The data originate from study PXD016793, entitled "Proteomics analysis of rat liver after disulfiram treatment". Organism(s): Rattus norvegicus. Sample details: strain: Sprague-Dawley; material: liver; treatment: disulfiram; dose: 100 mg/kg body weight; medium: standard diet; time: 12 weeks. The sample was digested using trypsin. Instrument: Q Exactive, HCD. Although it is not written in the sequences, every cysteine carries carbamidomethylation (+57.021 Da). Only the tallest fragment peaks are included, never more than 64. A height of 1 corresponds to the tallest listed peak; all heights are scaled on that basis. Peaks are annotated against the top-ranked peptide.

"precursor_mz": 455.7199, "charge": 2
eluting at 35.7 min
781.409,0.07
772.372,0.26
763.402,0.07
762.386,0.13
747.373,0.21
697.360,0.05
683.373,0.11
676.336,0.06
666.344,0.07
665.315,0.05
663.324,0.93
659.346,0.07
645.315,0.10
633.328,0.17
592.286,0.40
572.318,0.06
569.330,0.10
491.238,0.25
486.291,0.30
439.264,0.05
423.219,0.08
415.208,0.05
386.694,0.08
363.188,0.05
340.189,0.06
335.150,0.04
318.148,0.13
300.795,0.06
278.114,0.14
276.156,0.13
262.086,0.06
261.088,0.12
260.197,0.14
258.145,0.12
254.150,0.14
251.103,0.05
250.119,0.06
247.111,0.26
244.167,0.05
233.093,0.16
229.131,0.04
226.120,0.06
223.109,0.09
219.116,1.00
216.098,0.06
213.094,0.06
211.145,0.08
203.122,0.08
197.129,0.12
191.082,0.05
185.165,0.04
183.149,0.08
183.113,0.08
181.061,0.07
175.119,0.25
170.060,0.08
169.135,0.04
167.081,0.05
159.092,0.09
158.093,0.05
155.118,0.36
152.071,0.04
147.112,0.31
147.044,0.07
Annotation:
y1 +K 147.11
y2 +E 276.16
y4 +PL 486.29
y5 +M(ox) 633.33
y6 +N 747.37
b2 +YN 278.11
y2-H2O 258.15
y5-CH4SO 569.33
y6-CH4SO 683.37
b2-NH3 261.09
a2 250.12
Top candidate: YNM(ox)PLEK
Match confidence: 0.95
Modified residues: oxidation on M3
Chemical formula: C40H63N9O13S
Calculated monoisotopic mass: 909.4266 Da
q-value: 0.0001
Protein match: Murinoglobulin-1 (Mug1, Q03626)
Location: 1343-1349
Observed mass: 909.425 Da
Order not shown by the fragments: P4-L5